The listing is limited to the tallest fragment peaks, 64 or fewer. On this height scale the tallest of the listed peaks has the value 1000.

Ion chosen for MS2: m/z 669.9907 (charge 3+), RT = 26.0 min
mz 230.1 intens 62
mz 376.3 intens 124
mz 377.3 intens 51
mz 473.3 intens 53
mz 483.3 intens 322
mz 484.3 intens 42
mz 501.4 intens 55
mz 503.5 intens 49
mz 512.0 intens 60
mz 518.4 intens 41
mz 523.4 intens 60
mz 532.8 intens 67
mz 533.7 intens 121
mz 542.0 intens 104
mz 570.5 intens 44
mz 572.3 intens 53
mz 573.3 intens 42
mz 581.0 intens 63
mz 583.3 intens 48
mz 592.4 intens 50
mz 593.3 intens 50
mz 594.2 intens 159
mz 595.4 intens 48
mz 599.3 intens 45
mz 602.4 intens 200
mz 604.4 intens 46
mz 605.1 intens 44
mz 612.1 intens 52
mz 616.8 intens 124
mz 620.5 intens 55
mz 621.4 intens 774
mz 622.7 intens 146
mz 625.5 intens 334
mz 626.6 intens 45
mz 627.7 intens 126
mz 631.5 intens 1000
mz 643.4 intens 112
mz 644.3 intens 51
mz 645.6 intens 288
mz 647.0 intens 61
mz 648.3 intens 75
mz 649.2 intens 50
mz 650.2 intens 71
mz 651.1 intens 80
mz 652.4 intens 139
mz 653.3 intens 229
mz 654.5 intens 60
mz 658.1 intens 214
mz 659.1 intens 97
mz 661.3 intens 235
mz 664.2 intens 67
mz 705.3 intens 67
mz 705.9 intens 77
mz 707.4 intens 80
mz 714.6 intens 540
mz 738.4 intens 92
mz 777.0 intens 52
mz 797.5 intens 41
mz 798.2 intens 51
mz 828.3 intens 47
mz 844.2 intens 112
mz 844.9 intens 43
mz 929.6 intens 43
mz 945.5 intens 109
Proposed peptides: {"(tmt)-SPS(ph)PFTHTHLAQGYR": "about even", "(tmt)-SPSPFT(ph)HTHLAQGYR": "less likely", "(tmt)-S(ph)PSPFTHTHLAQGYR": "less likely"}
Localization is not certain.
Protein: Breast cancer type 1 susceptibility protein (BRCA1, P38398)
Residues: 1189-1203
Taxon: Homo sapiens
Neutral mass: 2006.950 Da
Assigned peaks for the leading candidate: 473.3 -> y8^2; 483.3 -> b7-H3PO4^2 or b3-H3PO4; 533.7 -> b8-H3PO4^2; 542.0 -> y9^2; 592.4 -> y10^2; 594.2 -> y5; 602.4 -> b9-H3PO4^2; 707.4 -> y6; 714.6 -> y12^2; 844.2 -> y7; 945.5 -> y8

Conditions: Organism of origin: Homo sapiens. Experimental condition: strain: HEK293T; material: cells; extract: phosphopeptide enrichment (Fe-NTA); fraction: 6. Digested with trypsin. Instrument: Orbitrap Fusion Lumos, CID. MS2 resolution: low (0.5 m/z tolerance).